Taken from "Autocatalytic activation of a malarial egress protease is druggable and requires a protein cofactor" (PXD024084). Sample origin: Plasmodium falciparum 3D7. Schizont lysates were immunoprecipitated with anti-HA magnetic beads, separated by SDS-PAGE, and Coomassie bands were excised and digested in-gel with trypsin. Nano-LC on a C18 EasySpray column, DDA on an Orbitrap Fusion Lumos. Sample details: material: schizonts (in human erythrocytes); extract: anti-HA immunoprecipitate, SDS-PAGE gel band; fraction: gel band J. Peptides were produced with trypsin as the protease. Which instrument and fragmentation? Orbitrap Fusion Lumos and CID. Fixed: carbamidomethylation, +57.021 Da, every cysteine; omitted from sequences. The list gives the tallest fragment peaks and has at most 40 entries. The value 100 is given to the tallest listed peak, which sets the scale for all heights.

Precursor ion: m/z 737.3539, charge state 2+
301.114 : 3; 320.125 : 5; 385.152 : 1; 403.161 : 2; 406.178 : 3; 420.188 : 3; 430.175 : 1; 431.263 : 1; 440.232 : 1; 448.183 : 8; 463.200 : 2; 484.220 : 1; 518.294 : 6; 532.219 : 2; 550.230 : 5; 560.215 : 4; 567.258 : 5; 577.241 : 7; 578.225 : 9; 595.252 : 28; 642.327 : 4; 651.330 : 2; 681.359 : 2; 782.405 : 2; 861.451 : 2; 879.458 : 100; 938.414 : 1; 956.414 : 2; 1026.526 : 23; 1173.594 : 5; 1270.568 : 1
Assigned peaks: 879.458 is y8, 595.252 is b5, 1026.526 is y9, 578.225 is b5-NH3, 448.183 is b4, 577.241 is b5-H2O, 518.294 is y5, 1173.594 is y10, 567.258 is a5, 642.327 is y11-H2O(2+), 420.188 is a4, 301.114 is b3, 956.414 is b8, 651.330 is y11(2+), 681.359 is y6, 861.451 is y8-H2O, 782.405 is y7, 1270.568 is b11, 431.263 is y4, 430.175 is b4-H2O, 440.232 is y8(2+)
Putative peptide: GDQFFPTYSNLGK
Probability correct: 0.99
Could also be: nothing close
Modifications: none; Elemental formula: C68H96N16O21; Monoisotopic mass: 1472.6936 Da; Precursor mass error: -0.2 ppm; Backbone bonds with an ion: 9 of 12; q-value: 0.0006; Protein match: Merozoite surface protein MSA180 (PF3D7_1014100, Q8IJQ4); Location: 784-796; Precursor neutral mass: 1472.693 Da; Residues whose order the peaks leave open: G1-D2, N10-L11, G12-K13